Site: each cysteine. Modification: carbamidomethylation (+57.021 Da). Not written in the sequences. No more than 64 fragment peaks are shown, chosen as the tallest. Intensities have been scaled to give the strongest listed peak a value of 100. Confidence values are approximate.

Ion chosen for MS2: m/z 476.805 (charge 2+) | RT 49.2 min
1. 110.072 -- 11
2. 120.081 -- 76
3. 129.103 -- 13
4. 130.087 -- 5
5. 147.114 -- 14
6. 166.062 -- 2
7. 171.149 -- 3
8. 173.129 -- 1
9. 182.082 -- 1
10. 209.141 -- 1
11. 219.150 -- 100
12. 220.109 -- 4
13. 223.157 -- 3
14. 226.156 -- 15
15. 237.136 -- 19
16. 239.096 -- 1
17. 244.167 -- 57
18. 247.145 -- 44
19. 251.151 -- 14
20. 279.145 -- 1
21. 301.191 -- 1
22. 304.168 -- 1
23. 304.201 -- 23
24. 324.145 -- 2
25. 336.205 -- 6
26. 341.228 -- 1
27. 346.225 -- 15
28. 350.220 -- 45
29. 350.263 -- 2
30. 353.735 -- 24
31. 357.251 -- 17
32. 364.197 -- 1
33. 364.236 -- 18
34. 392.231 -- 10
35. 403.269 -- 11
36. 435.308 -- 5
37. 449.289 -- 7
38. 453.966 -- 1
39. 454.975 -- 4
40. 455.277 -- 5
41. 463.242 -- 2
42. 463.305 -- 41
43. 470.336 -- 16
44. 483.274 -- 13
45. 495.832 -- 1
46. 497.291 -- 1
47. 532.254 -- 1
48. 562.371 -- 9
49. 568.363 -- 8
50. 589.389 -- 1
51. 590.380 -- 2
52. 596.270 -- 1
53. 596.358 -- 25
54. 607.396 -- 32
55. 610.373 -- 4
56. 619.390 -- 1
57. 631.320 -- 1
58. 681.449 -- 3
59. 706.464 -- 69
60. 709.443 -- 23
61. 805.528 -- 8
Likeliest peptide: FVVHLLPK, near certain, 99%
Chemical formula: C48H77N11O9; Monoisotopic mass: 951.5906 Da; Intensity explained: 90%; Backbone bonds with an ion: 7 of 7; Source protein: Centrosomal protein of 72 kDa (CEP72, Q9P209); Measured neutral mass: 951.595 Da; Order not shown by the fragments: none
Matched peaks:
1. 110.072 -- 11 Imm-H
2. 120.081 -- 76 Imm-F
3. 129.103 -- 13 y1-H2O
4. 130.087 -- 5 y1-NH3
5. 147.114 -- 14 y1
6. 166.062 -- 2 ?
7. 171.149 -- 3 ?
8. 173.129 -- 1 ?
9. 182.082 -- 1 ?
10. 209.141 -- 1 internal VH-CO
11. 219.150 -- 100 a2
12. 220.109 -- 4 ?
13. 223.157 -- 3 internal HL-CO
14. 226.156 -- 15 y2-H2O
15. 237.136 -- 19 internal VH
16. 239.096 -- 1 ?
17. 244.167 -- 57 y2
18. 247.145 -- 44 b2
19. 251.151 -- 14 internal HL
20. 279.145 -- 1 ?
21. 301.191 -- 1 ?
22. 304.168 -- 1 ?
23. 304.201 -- 23 y5²⁺
24. 324.145 -- 2 ?
25. 336.205 -- 6 internal VVH
26. 341.228 -- 1 ?
27. 346.225 -- 15 ?
28. 350.220 -- 45 internal VHL
29. 350.263 -- 2 ?
30. 353.735 -- 24 y6²⁺
31. 357.251 -- 17 y3
32. 364.197 -- 1 ?
33. 364.236 -- 18 internal HLL
34. 392.231 -- 10 ?
35. 403.269 -- 11 y7²⁺
36. 435.308 -- 5 ?
37. 449.289 -- 7 internal VVHL
38. 453.966 -- 1 ?
39. 454.975 -- 4 ?
40. 455.277 -- 5 a4
41. 463.242 -- 2 ?
42. 463.305 -- 41 internal VHLL
43. 470.336 -- 16 y4
44. 483.274 -- 13 b4
45. 495.832 -- 1 ?
46. 497.291 -- 1 ?
47. 532.254 -- 1 ?
48. 562.371 -- 9 ?
49. 568.363 -- 8 a5
50. 589.389 -- 1 ?
51. 590.380 -- 2 ?
52. 596.270 -- 1 ?
53. 596.358 -- 25 b5
54. 607.396 -- 32 y5
55. 610.373 -- 4 ?
56. 619.390 -- 1 ?
57. 631.320 -- 1 ?
58. 681.449 -- 3 a6
59. 706.464 -- 69 y6
60. 709.443 -- 23 b6
61. 805.528 -- 8 y7

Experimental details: Sample origin: Homo sapiens. Fragmentation used: HCD.